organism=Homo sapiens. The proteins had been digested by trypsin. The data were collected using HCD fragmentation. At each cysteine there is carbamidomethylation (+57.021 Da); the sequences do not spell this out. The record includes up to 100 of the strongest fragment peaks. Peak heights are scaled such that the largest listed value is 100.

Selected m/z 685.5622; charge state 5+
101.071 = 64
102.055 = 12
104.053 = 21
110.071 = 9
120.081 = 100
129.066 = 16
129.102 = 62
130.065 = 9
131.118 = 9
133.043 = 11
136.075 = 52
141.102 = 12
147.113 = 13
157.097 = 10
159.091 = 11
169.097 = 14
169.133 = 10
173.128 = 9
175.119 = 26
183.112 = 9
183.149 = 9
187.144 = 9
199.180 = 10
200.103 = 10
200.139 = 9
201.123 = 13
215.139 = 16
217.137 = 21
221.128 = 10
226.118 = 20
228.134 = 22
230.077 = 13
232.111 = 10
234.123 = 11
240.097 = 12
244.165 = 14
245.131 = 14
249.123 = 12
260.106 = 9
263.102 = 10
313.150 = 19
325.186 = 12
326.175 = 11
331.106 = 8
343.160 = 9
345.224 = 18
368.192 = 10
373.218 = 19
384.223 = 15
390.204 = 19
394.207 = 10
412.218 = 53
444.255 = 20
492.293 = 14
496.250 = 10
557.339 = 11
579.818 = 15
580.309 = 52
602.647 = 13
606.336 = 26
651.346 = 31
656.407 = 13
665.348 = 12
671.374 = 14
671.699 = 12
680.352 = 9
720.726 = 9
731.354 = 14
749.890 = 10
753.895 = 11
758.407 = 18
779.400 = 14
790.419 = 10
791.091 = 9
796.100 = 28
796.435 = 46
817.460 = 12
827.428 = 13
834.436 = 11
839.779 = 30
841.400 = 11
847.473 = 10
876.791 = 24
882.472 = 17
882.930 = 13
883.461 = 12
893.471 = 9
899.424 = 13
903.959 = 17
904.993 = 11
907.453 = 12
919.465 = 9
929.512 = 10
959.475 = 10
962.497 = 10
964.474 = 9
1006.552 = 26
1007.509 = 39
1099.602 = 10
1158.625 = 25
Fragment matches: 175.119 = y1 | 345.224 = y3 | 492.293 = y4 | 606.336 = y5 | 847.473 = y7 | 962.497 = y8 | 1158.625 = y10 | 579.818 = y10++ | 1006.552 = y17++ | 671.374 = y17+++ | 758.407 = y19+++ | 796.100 = y20+++ | 839.779 = y21+++ | 882.472 = y22+++ | 313.150 = b3 | 412.218 = b4 | 580.309 = b6 | 651.346 = b7 | 779.400 = b8 | 907.453 = b9 | 394.207 = b4-H2O | 157.097 = a2 | 384.223 = a4 | 325.186 = internal PQV | 368.192 = internal PAAQ | 496.250 = internal PAAQQ | 101.071 = Imm-Q | 102.055 = Imm-E | 104.053 = Imm-M | 120.081 = Imm-F | 796.435 = y20+++ iso1
First choice: SPQVPAAQQMLNFPEKNKEKPVDLQNFGLR (confidence 0.99)
Monoisotopic mass: 3422.7769 Da | Error: -0.7 ppm | Matched intensity: 45% | Backbone bonds with an ion: 16 of 29 | Protein: SWI/SNF complex subunit SMARCC1 (SMARCC1, Q92922) | Protein positions: 573-602 | Protein's organism: Homo sapiens | Neutral mass: 3422.775 Da | Residues whose order the peaks leave open: S1-Q3, P5-A6, N12-F13, P14-K20, P21-V22, L24-Q25, G28-L29